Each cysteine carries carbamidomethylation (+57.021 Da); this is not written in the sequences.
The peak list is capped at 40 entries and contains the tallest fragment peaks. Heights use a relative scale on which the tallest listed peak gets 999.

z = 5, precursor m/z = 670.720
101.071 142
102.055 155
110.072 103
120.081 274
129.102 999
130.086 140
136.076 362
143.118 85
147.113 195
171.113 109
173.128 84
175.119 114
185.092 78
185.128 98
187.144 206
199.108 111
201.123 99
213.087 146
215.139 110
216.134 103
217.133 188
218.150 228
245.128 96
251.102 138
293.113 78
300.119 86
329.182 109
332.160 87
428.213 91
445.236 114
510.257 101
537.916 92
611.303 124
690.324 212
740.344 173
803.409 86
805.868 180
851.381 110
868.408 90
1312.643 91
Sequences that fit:
1) RCKLEEMGFKDTDPDSKPFSLQETYEAK 0.90
Elemental formula: C145H225N37O50S2
Calculated mass: 3348.5642 Da
Matched intensity: 75%
Bond coverage: 9 of 27
Order not fixed by the main ion series: R1-K3, L4-D13, P14-K17, P18-L21, Y25-E26
Interpreted peaks:
* 129.10 = y1-H2O
* 136.08 = Y immonium
* 120.08 = F immonium
* 218.15 = y2
* 147.11 = y1
* 217.13 = internal PF-CO
* 805.87 = b13++
* 740.34 = y6
* 102.06 = E immonium
* 213.09 = internal DP
* 101.07 = Q immonium
* 130.09 = y1-NH3
* 611.30 = y5
* 445.24 = b3
* 851.38 = y7-NH3
* 329.18 = y3-H2O
* 216.13 = internal SK
* 510.26 = y4
* 201.12 = y2-NH3
* 245.13 = internal PF
* 428.21 = b3-NH3
* 1312.64 = y11
* 868.41 = y7
* 332.16 = internal PFS
* 300.12 = internal PDS
* 293.11 = internal YE
* 185.09 = internal DP-CO

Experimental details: Species sampled: Homo sapiens. Digest: trypsin. Fragmented by HCD.